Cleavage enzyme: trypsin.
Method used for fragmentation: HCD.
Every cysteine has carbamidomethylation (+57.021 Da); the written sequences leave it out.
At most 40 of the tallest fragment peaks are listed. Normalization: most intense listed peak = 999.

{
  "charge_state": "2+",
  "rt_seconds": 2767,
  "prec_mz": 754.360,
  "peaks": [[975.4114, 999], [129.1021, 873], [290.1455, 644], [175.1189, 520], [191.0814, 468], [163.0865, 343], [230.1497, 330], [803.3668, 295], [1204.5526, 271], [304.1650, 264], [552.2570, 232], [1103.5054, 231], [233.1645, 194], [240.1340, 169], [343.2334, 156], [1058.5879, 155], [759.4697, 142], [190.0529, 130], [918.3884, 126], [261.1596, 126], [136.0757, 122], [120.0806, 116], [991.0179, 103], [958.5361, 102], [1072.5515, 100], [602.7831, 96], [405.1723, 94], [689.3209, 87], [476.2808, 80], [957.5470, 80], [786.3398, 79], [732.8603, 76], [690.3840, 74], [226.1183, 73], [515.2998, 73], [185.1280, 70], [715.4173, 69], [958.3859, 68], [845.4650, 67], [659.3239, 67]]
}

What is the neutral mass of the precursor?
The calculation (m/z − 1.00728) × 2 returns 1506.705 Da.

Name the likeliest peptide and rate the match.
(+43.01)-FLTKGDNNAVDDR
Conf.: 0.99

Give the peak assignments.
175.1189: y1
290.1455: y2
405.1723: y3
689.3209: y6
803.3668: y7
918.3884: y8
975.4114: y9
1103.5054: y10
552.2570: y10 2+
1204.5526: y11
602.7831: y11 2+
659.3239: y12 2+
191.0814: b1
304.1650: b2
786.3398: y7-NH3
958.3859: y9-NH3
515.2998: b4-H2O
163.0865: a1
230.1497: TK internal
343.2334: LTK internal
120.0806: Imm-F

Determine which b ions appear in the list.
b1 and b2.

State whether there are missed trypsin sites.
1, namely after K4.

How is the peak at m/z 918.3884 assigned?
It is y8 at m/z 918.3884: the last 8 residues (DNNAVDDR), charge 1+.

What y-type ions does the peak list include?
y1, y2, y3, y6, y7, y8, y9, y10, y11 and y12.